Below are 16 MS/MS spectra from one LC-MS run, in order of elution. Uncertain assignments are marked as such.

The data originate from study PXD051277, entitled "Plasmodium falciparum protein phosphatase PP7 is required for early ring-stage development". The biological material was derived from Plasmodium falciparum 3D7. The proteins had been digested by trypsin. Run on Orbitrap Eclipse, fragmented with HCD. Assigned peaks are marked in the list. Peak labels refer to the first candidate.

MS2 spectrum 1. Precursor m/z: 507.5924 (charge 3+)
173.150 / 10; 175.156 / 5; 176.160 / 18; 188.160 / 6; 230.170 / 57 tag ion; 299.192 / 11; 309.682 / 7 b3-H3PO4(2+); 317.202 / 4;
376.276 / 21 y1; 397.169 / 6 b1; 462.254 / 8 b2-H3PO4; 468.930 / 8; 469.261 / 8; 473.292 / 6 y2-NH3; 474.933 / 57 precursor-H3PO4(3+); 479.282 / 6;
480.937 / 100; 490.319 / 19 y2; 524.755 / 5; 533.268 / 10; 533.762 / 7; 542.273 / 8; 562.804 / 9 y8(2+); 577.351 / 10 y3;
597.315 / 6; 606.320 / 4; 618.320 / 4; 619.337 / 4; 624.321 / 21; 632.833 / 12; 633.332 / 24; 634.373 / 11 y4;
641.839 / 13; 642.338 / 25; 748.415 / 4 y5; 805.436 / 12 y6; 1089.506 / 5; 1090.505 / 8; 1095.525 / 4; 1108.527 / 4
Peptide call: [+229.1629]-S[+79.9663]YRGNGSNK[+229.1629], confident, 99%
PTMs: a TMT 6/10/11-plex tag on the N-terminus, phosphorylation on S1 and a TMT 6/10/11-plex tag on K9 | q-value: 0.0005 | Source protein: Uncharacterized protein (PF3D7_0210900, O96191) | Precursor neutral mass: 1519.755 Da

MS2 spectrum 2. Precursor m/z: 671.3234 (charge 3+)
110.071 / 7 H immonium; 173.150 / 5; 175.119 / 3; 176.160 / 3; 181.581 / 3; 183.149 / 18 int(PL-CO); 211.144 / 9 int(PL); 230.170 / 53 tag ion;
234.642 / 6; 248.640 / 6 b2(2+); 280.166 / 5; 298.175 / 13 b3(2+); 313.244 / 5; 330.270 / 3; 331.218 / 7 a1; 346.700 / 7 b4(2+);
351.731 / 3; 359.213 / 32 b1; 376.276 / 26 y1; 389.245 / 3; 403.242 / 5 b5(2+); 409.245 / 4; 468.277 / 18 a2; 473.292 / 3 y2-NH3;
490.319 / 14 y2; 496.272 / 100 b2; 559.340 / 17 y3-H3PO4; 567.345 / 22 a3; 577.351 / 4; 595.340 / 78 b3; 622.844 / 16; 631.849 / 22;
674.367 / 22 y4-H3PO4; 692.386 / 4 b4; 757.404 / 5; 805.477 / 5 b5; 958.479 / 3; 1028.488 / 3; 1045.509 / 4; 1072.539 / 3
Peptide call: [+229.1629]-EHVPLSSNM[+15.9949]DS[+79.9663]NK[+229.1629], fairly confident, 90%
PTMs: a TMT 6/10/11-plex tag on the N-terminus, oxidation on M9, phosphorylation on S11 and a TMT 6/10/11-plex tag on K13 | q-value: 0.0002 | Source protein: J domain-containing protein (PF3D7_1142100, Q8IHU4) | Precursor neutral mass: 2010.948 Da

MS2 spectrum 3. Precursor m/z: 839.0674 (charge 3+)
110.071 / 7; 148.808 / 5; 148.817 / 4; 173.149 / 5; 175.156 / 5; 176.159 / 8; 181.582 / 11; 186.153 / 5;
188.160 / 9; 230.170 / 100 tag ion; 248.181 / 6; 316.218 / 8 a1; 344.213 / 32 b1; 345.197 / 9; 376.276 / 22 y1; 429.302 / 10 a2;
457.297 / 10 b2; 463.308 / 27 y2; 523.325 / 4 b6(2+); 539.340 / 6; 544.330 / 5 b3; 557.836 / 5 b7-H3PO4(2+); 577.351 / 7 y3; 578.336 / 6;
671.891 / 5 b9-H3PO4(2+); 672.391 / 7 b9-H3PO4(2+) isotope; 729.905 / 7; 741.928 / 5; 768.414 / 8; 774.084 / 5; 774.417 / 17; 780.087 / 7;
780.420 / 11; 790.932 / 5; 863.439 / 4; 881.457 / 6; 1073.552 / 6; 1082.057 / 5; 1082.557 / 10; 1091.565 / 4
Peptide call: [+229.1629]-NISSGK[+229.1629]S[+79.9663]IDDS[+79.9663]TDNSK[+229.1629], tentative, 50%; [+229.1629]-NISSGK[+229.1629]S[+79.9663]IDDST[+79.9663]DNSK[+229.1629], doubtful, 30%; [+229.1629]-NISS[+79.9663]GK[+229.1629]SIDDS[+79.9663]TDNSK[+229.1629], doubtful, 10%; [+229.1629]-NISS[+79.9663]GK[+229.1629]SIDDST[+79.9663]DNSK[+229.1629], doubtful, 5%
The fragments leave the site open.
Source protein: Major facilitator superfamily-related transporter, putative (PF3D7_0614300, C6KSY4) | Precursor neutral mass: 2514.180 Da

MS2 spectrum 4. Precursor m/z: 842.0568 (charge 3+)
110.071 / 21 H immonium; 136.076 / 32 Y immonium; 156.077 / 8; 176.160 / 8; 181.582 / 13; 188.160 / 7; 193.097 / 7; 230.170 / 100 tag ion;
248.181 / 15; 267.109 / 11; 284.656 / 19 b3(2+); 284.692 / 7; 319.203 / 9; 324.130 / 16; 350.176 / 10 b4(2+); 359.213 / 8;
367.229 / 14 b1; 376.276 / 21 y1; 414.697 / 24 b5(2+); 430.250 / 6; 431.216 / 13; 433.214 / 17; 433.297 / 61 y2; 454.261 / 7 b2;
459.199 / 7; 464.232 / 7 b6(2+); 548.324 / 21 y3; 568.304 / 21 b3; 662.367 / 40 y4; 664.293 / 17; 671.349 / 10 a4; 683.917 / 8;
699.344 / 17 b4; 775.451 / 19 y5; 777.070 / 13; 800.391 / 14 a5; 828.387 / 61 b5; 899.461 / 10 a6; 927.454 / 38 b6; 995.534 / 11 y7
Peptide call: [+229.1629]-HSNMEVSS[+79.9663]QGYGYINDGK[+229.1629], tentative, 55%; [+229.1629]-HSNMEVS[+79.9663]SQGYGYINDGK[+229.1629], doubtful, 25%; [+229.1629]-HSNMEVSSQGY[+79.9663]GYINDGK[+229.1629], doubtful, 20%
The fragments leave the site open.
Source protein: Inner membrane complex protein 1f, putative (PF3D7_1351700, A0A5K1K988) | Precursor neutral mass: 2523.149 Da

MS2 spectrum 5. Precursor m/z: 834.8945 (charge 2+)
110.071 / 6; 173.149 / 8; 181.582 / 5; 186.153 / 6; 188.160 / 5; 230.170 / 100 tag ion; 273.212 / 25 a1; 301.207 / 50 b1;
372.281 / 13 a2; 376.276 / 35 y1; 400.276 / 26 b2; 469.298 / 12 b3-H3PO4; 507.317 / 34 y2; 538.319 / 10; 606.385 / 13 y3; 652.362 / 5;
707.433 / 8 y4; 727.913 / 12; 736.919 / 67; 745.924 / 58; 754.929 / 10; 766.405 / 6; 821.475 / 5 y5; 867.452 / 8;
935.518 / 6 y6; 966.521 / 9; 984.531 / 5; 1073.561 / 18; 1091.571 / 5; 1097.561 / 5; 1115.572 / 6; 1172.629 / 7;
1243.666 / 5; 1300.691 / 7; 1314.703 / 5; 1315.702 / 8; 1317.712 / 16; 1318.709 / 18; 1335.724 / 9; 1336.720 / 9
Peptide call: [+229.1629]-AVS[+79.9663]S[+79.9663]NNTVMK[+229.1629], confident, 99%
PTMs: a TMT 6/10/11-plex tag on the N-terminus, phosphorylation on S3, phosphorylation on S4 and a TMT 6/10/11-plex tag on K10 | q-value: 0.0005 | Source protein: Polyadenylate-binding protein-interacting protein 1, putative (PF3D7_1107300, Q8IIS9) | Precursor neutral mass: 1667.774 Da

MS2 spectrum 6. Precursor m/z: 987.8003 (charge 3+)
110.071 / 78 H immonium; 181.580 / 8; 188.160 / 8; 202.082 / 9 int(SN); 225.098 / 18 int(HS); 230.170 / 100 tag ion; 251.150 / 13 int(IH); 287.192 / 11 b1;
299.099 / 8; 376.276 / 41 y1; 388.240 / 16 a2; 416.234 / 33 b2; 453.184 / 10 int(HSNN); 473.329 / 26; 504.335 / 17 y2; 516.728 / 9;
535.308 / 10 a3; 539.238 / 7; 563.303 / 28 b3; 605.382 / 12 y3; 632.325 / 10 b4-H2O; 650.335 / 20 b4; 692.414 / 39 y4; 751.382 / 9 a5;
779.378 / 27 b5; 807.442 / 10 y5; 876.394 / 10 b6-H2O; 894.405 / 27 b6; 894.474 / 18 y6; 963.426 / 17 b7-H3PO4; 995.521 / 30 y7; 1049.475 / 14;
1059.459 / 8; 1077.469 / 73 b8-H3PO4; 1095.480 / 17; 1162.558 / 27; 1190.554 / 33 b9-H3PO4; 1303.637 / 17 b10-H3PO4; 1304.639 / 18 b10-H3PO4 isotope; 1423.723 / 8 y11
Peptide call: [+229.1629]-GEFSEDS[+79.9663]NIIHSNNITSDSTQK[+229.1629], confident, 99%
PTMs: a TMT 6/10/11-plex tag on the N-terminus, phosphorylation on S7 and a TMT 6/10/11-plex tag on K22 | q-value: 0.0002 | Source protein: Zinc finger protein, putative (PF3D7_1433400, Q8ILC9) | Precursor neutral mass: 2960.379 Da

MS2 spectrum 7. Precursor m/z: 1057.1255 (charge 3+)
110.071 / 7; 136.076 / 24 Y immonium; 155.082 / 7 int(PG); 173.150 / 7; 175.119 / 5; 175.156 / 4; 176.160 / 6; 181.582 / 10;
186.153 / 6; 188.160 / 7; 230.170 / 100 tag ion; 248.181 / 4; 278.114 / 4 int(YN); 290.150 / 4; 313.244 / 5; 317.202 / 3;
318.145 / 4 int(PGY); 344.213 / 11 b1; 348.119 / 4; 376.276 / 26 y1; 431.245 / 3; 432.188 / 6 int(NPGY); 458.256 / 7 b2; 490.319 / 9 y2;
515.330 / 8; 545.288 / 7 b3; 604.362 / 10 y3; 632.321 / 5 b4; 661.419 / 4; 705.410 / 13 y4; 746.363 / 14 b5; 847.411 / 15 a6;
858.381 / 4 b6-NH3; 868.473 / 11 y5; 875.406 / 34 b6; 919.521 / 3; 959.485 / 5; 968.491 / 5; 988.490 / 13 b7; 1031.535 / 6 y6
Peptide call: [+229.1629]-NNSSNEIYS[+79.9663]DC[+57.0215]NPGYNYYTNNK[+229.1629], tentative, 40%; [+229.1629]-NNSSNEIYSDC[+57.0215]NPGY[+79.9663]NYYTNNK[+229.1629], doubtful, 30%; [+229.1629]-NNSSNEIY[+79.9663]SDC[+57.0215]NPGYNYYTNNK[+229.1629], doubtful, 25%
The fragments leave the site open.
Source protein: Alpha/beta hydrolase, putative (PF3D7_0403800, Q8I1Z1) | Precursor neutral mass: 3168.355 Da

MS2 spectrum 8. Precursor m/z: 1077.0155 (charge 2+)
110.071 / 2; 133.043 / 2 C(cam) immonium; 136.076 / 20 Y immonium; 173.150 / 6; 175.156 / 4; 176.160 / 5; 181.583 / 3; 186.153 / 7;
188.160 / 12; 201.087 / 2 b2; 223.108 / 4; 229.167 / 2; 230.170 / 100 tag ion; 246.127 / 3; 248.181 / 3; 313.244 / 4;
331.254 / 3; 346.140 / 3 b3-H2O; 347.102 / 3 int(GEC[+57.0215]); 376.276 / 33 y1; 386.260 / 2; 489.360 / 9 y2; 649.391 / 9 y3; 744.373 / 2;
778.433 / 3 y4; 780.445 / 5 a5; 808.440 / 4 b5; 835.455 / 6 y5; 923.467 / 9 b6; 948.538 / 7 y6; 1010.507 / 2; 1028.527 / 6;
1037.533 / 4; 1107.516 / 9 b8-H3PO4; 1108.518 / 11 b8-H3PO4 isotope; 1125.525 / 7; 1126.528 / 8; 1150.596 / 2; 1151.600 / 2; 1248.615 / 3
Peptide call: [+42.0106]-ASYSK[+229.1629]DS[+79.9663]DLGEC[+57.0215]IK[+229.1629], fairly confident, 95%
PTMs: acetylation on the N-terminus, a TMT 6/10/11-plex tag on K5, phosphorylation on S7, carbamidomethylation on C12 and a TMT 6/10/11-plex tag on K14 | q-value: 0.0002 | Source protein: Alpha/beta hydrolase fold domain containing protein, putative (PF3D7_1120400, Q8IIG3) | Precursor neutral mass: 2152.016 Da

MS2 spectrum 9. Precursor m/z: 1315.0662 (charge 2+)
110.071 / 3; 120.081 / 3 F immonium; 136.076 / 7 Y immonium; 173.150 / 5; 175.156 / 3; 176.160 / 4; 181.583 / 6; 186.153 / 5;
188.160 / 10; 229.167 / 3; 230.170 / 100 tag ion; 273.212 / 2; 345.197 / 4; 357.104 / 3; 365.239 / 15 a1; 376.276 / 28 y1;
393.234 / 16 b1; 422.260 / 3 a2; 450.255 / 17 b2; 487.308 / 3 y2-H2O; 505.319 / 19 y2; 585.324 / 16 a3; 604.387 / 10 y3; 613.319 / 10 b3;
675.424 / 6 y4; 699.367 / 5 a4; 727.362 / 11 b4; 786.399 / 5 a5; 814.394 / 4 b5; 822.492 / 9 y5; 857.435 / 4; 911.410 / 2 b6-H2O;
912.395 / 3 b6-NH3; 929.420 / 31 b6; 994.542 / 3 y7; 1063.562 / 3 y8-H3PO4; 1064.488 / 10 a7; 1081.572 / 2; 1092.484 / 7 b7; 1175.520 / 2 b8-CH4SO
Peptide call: [+229.1629]-YGYNSDYM[+15.9949]NDS[+79.9663]GDFAVEK[+229.1629], fairly confident, 95%
PTMs: a TMT 6/10/11-plex tag on the N-terminus, oxidation on M8, phosphorylation on S11 and a TMT 6/10/11-plex tag on K18 | Source protein: Ubiquitin carboxyl-terminal hydrolase 1, putative (PF3D7_0104300, Q8I296) | Precursor neutral mass: 2628.118 Da

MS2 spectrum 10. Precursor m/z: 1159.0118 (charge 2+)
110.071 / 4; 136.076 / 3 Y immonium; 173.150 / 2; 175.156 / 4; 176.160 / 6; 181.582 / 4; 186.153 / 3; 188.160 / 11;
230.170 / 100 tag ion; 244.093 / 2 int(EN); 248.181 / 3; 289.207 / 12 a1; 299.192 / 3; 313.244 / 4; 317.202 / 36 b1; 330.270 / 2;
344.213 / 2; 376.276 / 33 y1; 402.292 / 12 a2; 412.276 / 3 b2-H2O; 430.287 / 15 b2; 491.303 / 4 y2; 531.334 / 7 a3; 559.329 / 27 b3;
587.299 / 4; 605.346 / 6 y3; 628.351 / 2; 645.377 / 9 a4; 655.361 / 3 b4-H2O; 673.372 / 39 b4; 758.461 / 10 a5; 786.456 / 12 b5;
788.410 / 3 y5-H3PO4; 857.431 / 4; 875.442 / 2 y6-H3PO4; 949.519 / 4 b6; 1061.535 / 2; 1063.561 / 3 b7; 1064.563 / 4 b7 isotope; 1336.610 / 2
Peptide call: [+229.1629]-SIENIYNS[+79.9663]NSNS[+79.9663]NDK[+229.1629], leaning, 75%; [+229.1629]-SIENIYNS[+79.9663]NS[+79.9663]NSNDK[+229.1629], doubtful, 20%
The fragments leave the site open.
Source protein: Uncharacterized protein (PF3D7_1451200, Q8IKW4) | Precursor neutral mass: 2316.009 Da

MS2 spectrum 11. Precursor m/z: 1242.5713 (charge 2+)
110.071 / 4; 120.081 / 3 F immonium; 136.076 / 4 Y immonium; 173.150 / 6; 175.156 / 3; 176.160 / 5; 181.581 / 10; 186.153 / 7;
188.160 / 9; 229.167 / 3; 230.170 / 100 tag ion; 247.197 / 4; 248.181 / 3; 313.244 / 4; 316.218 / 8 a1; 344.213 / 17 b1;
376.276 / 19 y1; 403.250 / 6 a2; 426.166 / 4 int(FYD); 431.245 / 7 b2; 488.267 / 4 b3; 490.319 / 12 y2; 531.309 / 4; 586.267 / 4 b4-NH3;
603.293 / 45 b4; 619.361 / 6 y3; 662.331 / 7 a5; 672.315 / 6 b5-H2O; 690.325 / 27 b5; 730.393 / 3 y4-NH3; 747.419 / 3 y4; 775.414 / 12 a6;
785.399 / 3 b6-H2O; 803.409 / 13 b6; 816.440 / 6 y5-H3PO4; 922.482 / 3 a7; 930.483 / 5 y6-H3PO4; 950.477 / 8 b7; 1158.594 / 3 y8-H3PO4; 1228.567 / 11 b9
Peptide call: [+229.1629]-NSGDSIFYDVENS[+79.9663]QENK[+229.1629], confident, 99%
PTMs: a TMT 6/10/11-plex tag on the N-terminus, phosphorylation on S13 and a TMT 6/10/11-plex tag on K17 | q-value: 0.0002 | Source protein: Basal complex protein BCP1 (PF3D7_1436200, Q8ILA2) | Precursor neutral mass: 2483.128 Da

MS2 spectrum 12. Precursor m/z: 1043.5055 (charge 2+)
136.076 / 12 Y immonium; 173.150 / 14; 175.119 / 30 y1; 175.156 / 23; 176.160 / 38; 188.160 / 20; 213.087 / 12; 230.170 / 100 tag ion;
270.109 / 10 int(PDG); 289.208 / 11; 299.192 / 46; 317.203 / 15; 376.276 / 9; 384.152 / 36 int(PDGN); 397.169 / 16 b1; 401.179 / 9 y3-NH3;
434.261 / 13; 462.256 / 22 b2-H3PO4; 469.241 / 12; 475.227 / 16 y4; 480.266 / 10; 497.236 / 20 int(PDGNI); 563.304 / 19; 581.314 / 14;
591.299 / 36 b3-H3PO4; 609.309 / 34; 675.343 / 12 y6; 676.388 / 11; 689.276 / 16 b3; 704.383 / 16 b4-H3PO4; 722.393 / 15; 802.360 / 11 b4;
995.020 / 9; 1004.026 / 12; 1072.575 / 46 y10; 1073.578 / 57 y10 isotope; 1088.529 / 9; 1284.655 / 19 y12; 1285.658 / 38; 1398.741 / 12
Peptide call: [+229.1629]-S[+79.9663]YELPDGNIITVGNER, confident, 99%
PTMs: a TMT 6/10/11-plex tag on the N-terminus and phosphorylation on S1 | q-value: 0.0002 | Source protein: Actin-1 (ACT1, Q8I4X0) | Precursor neutral mass: 2084.996 Da

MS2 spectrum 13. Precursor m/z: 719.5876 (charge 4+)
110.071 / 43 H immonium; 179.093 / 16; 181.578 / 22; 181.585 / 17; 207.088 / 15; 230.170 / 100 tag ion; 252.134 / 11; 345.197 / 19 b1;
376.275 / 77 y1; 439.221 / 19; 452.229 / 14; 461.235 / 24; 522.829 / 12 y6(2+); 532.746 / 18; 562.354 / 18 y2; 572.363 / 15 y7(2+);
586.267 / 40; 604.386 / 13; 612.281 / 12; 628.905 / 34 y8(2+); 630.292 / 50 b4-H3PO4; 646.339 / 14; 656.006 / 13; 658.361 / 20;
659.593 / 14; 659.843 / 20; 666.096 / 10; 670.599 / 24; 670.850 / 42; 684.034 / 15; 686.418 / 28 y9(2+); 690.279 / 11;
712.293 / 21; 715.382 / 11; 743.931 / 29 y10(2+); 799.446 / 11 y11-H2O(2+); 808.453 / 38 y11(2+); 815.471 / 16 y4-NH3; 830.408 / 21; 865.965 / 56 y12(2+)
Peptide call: [+229.1629]-DTS[+79.9663]DIS[+79.9663]HDEDDLVVINRWK[+229.1629], leaning, 70%; [+229.1629]-DT[+79.9663]SDIS[+79.9663]HDEDDLVVINRWK[+229.1629], doubtful, 25%
The fragments leave the site open.
Source protein: t-SNARE coiled-coil homology domain-containing protein (PF3D7_1407200, Q8IM22) | Precursor neutral mass: 2874.321 Da

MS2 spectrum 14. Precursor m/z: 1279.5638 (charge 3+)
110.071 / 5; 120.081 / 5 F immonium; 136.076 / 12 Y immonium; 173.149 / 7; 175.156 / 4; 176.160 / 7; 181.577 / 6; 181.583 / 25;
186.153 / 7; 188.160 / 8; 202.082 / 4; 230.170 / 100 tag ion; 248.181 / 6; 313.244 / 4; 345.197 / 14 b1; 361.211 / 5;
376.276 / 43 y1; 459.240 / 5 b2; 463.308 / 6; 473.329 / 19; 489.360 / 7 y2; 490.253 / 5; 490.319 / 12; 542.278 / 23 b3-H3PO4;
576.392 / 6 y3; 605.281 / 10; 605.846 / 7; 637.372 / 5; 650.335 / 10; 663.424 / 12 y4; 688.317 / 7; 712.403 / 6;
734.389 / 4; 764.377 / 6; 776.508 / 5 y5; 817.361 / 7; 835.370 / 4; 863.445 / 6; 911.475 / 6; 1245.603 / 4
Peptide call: [+229.1629]-DNT[+79.9663]PRSC[+57.0215]NDYNNVNDS[+79.9663]SNTQDIFISSLK[+229.1629], doubtful, 20%; [+229.1629]-DNT[+79.9663]PRSC[+57.0215]NDY[+79.9663]NNVNDSSNTQDIFISSLK[+229.1629], doubtful, 20%; [+229.1629]-DNT[+79.9663]PRSC[+57.0215]NDYNNVNDSS[+79.9663]NTQDIFISSLK[+229.1629], doubtful, 15%; [+229.1629]-DNT[+79.9663]PRSC[+57.0215]NDYNNVNDSSNT[+79.9663]QDIFISSLK[+229.1629], doubtful, 10%
The fragments leave the site open.
Precursor neutral mass: 3835.670 Da

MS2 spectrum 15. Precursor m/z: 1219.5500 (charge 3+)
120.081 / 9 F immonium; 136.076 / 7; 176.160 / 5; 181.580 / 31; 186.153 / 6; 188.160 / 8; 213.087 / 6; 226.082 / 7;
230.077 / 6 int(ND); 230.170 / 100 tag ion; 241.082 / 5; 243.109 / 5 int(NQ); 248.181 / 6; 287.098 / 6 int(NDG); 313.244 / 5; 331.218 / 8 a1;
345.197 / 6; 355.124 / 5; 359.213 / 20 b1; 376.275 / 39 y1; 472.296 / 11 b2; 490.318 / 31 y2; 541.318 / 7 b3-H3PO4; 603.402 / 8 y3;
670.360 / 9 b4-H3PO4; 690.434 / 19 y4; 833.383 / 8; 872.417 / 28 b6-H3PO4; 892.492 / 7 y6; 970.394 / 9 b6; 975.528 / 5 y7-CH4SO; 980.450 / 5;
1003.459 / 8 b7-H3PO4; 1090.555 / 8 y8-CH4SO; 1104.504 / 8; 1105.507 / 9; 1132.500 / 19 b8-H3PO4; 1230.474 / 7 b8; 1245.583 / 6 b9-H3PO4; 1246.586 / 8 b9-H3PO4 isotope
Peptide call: [+229.1629]-ELS[+79.9663]ESDMELLNQENDGFLEDM[+15.9949]SDSINK[+229.1629], leaning, 75%; [+229.1629]-ELSES[+79.9663]DMELLNQENDGFLEDM[+15.9949]SDSINK[+229.1629], doubtful, 20%
The fragments leave the site open.
Source protein: Plasmodium RESA N-terminal domain-containing protein (PF3D7_1001800, Q8IK18) | Precursor neutral mass: 3655.628 Da

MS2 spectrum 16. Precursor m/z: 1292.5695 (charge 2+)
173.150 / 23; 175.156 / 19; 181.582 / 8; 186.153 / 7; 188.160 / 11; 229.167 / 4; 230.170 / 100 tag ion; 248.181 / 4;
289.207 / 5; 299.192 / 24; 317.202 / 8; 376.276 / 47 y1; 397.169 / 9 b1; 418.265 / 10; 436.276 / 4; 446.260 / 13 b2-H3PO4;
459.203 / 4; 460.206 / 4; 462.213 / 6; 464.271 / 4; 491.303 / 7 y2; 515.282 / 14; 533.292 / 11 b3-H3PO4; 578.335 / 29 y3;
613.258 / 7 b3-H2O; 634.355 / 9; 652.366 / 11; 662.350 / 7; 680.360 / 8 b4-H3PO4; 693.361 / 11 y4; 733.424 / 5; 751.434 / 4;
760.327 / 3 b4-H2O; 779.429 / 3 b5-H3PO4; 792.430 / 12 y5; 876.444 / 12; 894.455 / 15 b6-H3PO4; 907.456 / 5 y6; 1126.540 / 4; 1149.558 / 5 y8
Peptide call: [+229.1629]-S[+79.9663]FSFVDY[+79.9663]SLNQDVDSDK[+229.1629], fairly confident, 85%; [+229.1629]-S[+79.9663]FSFVDYS[+79.9663]LNQDVDSDK[+229.1629], doubtful, 10%
The fragments leave the site open.
PTMs: a TMT 6/10/11-plex tag on the N-terminus, phosphorylation on S1, phosphorylation on Y7 and a TMT 6/10/11-plex tag on K17 | Source protein: Atypical protein kinase, ABC-1 family, putative (PF3D7_1414500, A0A144A1E4) | Precursor neutral mass: 2583.124 Da